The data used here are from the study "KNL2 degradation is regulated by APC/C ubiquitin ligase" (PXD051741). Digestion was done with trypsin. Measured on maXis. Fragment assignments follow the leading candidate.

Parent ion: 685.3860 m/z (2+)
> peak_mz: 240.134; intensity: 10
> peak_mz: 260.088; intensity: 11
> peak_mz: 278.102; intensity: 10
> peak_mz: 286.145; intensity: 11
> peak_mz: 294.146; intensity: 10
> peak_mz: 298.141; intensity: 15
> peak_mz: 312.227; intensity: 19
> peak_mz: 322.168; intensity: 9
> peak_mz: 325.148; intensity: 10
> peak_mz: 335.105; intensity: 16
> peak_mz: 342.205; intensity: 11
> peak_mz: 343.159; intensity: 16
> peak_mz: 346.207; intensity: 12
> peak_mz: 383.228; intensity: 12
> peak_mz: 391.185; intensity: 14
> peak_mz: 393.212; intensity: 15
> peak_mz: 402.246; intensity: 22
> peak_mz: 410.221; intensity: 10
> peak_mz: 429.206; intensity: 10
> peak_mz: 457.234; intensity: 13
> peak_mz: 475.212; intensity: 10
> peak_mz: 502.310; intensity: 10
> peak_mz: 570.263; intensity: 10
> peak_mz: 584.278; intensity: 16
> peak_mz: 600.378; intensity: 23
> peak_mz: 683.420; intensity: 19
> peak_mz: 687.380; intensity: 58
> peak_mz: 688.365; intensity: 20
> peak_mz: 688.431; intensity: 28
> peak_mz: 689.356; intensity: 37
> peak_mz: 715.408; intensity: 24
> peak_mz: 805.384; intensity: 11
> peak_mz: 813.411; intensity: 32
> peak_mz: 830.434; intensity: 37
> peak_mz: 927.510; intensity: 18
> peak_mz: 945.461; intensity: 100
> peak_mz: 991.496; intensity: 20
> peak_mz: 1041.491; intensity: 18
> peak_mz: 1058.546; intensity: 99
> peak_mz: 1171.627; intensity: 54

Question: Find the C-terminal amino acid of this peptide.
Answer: R, that is, arginine.

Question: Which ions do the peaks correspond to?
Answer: 945.461 = y8, 1058.546 = y9, 1171.627 = y10, 830.434 = y7, 813.411 = y7-NH3, 715.408 = y6, 600.378 = y5, 402.246 = y3, 312.227 = b3

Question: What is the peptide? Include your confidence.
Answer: {"VVILDDDVVVQR": "99%"}

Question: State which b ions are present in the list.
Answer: b3.

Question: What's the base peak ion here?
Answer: At m/z 945.461: y8, corresponding to the last 8 residues (DDDVVVQR), charge 1+.

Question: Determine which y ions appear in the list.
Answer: y3, y5, y6, y7, y8, y9 and y10.

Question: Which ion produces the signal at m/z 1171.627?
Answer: Ion y10 is the peak at m/z 1171.627: the last 10 residues (ILDDDVVVQR), charge 1+.